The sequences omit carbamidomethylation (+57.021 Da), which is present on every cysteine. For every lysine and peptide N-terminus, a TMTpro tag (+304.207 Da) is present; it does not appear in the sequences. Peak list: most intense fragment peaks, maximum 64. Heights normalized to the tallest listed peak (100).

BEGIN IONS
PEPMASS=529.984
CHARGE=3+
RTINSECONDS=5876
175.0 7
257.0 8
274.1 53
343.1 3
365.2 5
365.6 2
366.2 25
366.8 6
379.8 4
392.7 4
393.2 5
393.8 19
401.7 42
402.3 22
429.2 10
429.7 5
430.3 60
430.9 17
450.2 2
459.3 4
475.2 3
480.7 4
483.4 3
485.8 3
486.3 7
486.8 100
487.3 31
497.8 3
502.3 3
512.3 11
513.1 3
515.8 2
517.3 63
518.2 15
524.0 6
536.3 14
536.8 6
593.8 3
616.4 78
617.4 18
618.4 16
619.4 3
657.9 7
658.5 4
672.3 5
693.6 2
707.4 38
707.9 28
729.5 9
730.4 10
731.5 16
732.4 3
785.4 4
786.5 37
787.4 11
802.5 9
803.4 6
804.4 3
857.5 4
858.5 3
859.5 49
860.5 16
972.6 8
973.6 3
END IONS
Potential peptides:
1. LAELAGLVDQVR | firm
Mods: only the fixed ones
Formula: C64[13C]7H123N17[15N]2O21
Matched intensity: 70%
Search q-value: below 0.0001
Source protein: DNA 3'-5' helicase (KY5_6030c, A0A291QHL9)
Residues whose order the peaks leave open: L1-E3
Fragment matches:
486.8: b7++
616.4: y5
517.3: y4
430.3: b6++
274.1: y2
859.5: b6
707.4: b11++
786.5: y7
402.3: y3
393.8: y7++
617.4: y5 13C
860.5: b6 13C
731.5: b4
518.2: y4 13C
536.3: b8++
787.4: y7 13C
429.2: y8++
802.5: b5
729.5: y6
972.6: b7
175.0: y1
657.9: b10++
803.4: b5 13C
365.2: y6++
857.5: y8
485.8: y9++
732.4: b4 13C
973.6: b7 13C

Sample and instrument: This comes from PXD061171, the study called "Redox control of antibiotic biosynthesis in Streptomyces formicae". The sample derives from Streptomyces formicae. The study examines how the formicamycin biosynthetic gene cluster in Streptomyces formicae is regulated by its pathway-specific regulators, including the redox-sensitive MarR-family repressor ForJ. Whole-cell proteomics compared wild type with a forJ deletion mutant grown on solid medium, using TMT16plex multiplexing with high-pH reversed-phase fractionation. Experimental condition: material: whole-cell biomass; medium: SFM agar; time: 5 days growth. Peptides were generated by digestion with trypsin. Instrument: Orbitrap Eclipse; fragmentation: CID. The fragment scans are low resolution (about ±0.5 m/z).